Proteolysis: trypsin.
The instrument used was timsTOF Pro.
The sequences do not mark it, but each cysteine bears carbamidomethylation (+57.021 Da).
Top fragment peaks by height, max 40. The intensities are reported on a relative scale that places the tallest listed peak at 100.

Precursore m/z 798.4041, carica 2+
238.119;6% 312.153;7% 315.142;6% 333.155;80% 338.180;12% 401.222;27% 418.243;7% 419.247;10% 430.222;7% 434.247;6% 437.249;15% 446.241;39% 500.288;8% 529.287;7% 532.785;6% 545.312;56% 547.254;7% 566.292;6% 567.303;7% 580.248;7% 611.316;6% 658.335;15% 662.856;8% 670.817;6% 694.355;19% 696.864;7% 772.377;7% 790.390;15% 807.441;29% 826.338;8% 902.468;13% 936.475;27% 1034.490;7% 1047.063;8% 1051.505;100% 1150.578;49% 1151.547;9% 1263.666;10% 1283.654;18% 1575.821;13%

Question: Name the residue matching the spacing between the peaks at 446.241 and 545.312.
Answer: Taking the difference yields 99.071, in agreement with valine (V), residue mass 99.068.

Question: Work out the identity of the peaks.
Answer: 315.142: b3-H2O, 333.155: b3, 338.180: y2, 418.243: a4, 437.249: y3, 446.241: b4, 545.312: b5, 566.292: y4, 694.355: y5, 696.864: y11-H2O++, 807.441: y6, 902.468: b8, 936.475: y7, 1034.490: y8-NH3, 1051.505: y8, 1150.578: y9, 1263.666: y10

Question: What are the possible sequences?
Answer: {"ANFLVDEIQEVYR": 0.99}

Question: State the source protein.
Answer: DNA-directed RNA polymerase subunit beta' (rpoC, Q9AAU1), residues 1226 to 1238.

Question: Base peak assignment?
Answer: m/z 1051.505 corresponds to y8, i.e. the last 8 residues (DEIQEVYR), charge 1+.

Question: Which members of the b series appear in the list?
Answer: b3, b4, b5 and b8.

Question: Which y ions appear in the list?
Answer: y2, y3, y4, y5, y6, y7, y8, y9 and y10.